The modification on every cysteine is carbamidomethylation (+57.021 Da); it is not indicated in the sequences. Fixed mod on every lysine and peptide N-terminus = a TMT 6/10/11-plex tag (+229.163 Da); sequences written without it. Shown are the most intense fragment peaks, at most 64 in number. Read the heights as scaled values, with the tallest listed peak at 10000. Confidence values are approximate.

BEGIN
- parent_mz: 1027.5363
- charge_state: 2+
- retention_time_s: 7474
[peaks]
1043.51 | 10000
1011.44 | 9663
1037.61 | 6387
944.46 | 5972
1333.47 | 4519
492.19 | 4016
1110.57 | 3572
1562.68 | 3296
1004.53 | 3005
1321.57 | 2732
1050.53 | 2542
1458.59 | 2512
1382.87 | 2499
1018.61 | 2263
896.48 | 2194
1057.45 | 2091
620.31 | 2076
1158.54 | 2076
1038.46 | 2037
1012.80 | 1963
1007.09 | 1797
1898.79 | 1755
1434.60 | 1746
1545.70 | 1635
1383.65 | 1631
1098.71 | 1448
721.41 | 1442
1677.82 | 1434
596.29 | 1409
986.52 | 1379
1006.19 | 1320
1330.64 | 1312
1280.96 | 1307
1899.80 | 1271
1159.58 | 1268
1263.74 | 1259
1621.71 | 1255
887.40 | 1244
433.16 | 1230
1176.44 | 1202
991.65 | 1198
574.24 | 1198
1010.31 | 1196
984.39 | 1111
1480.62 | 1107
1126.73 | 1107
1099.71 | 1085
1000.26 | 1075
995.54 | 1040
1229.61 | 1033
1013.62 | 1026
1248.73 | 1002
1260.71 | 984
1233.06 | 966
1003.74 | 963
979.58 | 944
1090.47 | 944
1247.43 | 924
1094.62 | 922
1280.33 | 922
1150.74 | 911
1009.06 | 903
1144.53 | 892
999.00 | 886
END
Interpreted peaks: y2 = 433.16; b2 = 492.19; y3 = 596.29; b3 = 620.31; y5 = 887.40; b5 = 896.48; y6 = 944.46; b6 = 1011.44; precursor-18^2 = 1018.61; y7 = 1043.51; b7 = 1110.57; y8 = 1158.54; y8+i = 1159.58; y9 = 1321.57; b9 = 1330.64; y10 = 1434.60; b10 = 1458.59; y11-17 = 1545.70; y11 = 1562.68; b11 = 1621.71; y12 = 1677.82
Matches:
1. FDQIYDVGYQYGK (confidence 99%)
Modified residues: only the fixed ones; Calculated monoisotopic mass: 2053.0562 Da; Explained intensity: 49%; Backbone bonds with an ion: 11 of 12; Protein's organism: Homo sapiens; Residues whose order the peaks leave open: G12-K13

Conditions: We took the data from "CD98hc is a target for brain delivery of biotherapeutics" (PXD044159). The biological material was derived from Homo sapiens. Protease used: trypsin. MS/MS on Orbitrap Fusion, fragmentation by CID. Expect fragment mass errors of up to 0.5 m/z.